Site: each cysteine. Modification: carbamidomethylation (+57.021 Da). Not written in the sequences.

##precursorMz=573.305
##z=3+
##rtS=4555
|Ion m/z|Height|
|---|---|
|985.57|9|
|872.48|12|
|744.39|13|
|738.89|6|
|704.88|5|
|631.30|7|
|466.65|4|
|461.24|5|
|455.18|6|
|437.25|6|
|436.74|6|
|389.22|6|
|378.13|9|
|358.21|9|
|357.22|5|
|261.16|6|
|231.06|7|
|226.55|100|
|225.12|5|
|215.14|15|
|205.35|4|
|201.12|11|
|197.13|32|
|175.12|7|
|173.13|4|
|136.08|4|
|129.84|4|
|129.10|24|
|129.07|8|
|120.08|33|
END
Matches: {"EIDDFLIKLDGTPNK": "probable"}
Mods: none
Elemental formula: C77H124N18O26
Theoretical neutral mass: 1716.8934 Da
Bond coverage: 6 of 14
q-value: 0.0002
Observed mass: 1716.893 Da
Order not shown by the fragments: E1-L6, D10-T12, N14-K15
Labelled peaks: 261.16 = y2 +NK; 358.21 = y3 +P; 631.30 = y6 +DGT; 744.39 = y7 +L; 872.48 = y8 +K; 436.74 = y8 2+; 985.57 = y9 +I; 129.10 = y1-H2O; 225.12 = b2-H2O; 455.18 = b4-H2O; 215.14 = a2; 357.22 = int(KLD); 378.13 = int(DDF); 120.08 = F immonium

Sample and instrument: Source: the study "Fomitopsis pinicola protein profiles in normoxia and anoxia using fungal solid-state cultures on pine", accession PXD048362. Species: Fomitopsis pinicola. Protein digestion was performed with trypsin. MS used: Orbitrap Exploris 480.